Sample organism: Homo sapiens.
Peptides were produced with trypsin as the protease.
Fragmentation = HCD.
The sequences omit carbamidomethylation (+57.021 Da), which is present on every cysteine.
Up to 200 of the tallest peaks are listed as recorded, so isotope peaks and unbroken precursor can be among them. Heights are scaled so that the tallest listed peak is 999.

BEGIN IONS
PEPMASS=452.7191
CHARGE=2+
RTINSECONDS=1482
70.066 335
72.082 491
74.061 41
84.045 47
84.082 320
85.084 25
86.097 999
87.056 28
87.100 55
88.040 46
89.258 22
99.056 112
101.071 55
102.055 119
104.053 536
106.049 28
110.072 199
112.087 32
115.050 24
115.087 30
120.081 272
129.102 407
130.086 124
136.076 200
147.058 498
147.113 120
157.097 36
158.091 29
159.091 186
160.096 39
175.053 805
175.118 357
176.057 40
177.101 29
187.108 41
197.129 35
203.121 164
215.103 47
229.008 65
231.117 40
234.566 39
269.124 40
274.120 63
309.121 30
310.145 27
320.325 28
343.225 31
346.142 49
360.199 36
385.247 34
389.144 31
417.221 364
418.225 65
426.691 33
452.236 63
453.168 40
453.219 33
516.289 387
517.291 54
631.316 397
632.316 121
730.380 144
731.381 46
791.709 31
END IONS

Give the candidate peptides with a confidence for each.
1. [Carbamyl]-MVDVGGQR, probability 99%

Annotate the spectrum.
175.12 = y1, 360.20 = y3, 417.22 = y4, 516.29 = y5, 631.32 = y6, 730.38 = y7, 175.05 = b1, 274.12 = b2, 158.09 = y1-NH3, 147.06 = a1, 87.06 = internal-GG-CO, 115.05 = internal-GG, 129.10 = internal-VG-CO, 157.10 = internal-VG, 187.11 = internal-VD-CO, 215.10 = internal-VD, 72.08 = immonium V, 84.05 = immonium Q-NH3, 88.04 = immonium D, 101.07 = immonium Q, 104.05 = immonium M, 112.09 = immonium R-NH3, 176.06 = b1 iso1, 418.23 = y4 iso1, 517.29 = y5 iso1, 632.32 = y6 iso1, 731.38 = y7 iso1

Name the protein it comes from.
Guanine nucleotide-binding protein G(z) subunit alpha (GNAZ, P19086), residues 199 to 206; it is shared, with other genes numbering 5.